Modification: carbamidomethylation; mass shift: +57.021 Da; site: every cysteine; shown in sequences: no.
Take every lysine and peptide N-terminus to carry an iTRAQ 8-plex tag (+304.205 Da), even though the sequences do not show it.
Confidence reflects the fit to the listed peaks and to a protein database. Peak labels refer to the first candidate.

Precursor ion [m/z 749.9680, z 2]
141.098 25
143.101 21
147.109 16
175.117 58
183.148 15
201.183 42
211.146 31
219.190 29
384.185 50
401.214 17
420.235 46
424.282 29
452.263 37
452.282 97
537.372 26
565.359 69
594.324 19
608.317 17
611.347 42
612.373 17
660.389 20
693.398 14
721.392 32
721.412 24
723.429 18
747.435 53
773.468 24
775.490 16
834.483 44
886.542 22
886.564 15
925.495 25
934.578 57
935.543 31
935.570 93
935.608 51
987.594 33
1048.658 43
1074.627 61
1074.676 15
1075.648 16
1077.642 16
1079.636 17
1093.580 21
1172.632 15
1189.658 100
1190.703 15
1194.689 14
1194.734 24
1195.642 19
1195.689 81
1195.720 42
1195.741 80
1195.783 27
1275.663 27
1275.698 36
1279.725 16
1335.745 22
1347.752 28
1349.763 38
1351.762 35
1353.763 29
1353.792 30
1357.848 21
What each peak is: 175.117 [y1]; 384.185 [y3-NH3]; 401.214 [y3]; 424.282 [a1]; 452.282 [b1]; 537.372 [a2]; 565.359 [b2]; 594.324 [y5-NH3]; 611.347 [y5]; 775.490 [b4]; 934.578 [y8]; 1195.783 [b8]
Candidate: FIPLIPLPER (0.99)
PTMs: only the fixed ones
Formula: C66[13C]7H119N16[15N]O16
Monoisotopic mass: 1497.9226 Da
Mass error: -0.8 ppm
Share of listed intensity explained: 23%
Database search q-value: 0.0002
Protein match: Contactin-1 (CNTN1, A0ABI7YJX7)
Species: Felis catus
Precursor neutral mass: 1497.921 Da
Stretches of unproven order: P3-L4, P6-L7

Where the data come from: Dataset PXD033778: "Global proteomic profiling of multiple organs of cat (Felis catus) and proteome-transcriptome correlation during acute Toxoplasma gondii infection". The specimen is from Felis catus. Conditions of this sample: time: 7 days post-infection. enzyme=trypsin. Data acquired on TripleTOF 5600.